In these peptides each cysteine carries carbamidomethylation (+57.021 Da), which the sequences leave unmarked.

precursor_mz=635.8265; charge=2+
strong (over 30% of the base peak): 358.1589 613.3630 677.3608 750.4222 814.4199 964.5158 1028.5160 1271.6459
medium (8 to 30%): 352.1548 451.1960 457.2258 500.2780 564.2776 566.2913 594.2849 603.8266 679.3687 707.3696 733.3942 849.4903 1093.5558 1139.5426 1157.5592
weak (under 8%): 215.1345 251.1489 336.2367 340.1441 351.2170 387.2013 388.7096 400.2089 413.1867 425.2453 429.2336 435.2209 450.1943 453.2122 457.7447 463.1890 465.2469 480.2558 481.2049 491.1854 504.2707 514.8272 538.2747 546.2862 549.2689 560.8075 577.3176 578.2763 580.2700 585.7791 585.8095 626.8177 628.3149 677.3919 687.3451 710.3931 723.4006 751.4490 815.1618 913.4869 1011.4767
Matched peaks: y3 (451.1960) | y4 (564.2776) | y5 (677.3608) | y6 (814.4199) | y7 (913.4869) | y8 (1028.5160) | y9 (1157.5592) | b3 (358.1589) | b4 (457.2258) | b5 (594.2849) | b6 (707.3696) | y4-CH4SO (500.2780) | y5-CH4SO (613.3630) | y6-CH4SO (750.4222) | y7-CH4SO (849.4903) | y8-CH4SO (964.5158) | y9-CH4SO (1093.5558) | y9-H2O (1139.5426) | a4 (429.2336) | a5 (566.2913) | a6 (679.3687) | prec-CH4SO 2+ (603.8266) | prec-H2O 2+ (626.8177) | internal HL (251.1489) | internal EDVH (481.2049)
Candidate: IEDVHLLM[+15.9949]ER
Match probability: 99%
Mods: oxidation on M8 | Formula: C54H91N15O18S | Precursor error: -0.2 ppm | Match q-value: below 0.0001 | Neutral mass: 1269.638 Da | Order taken from the database: M8-R10

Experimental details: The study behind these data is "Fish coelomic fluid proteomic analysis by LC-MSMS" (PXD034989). The proteins had been digested by trypsin. Run on timsTOF Pro.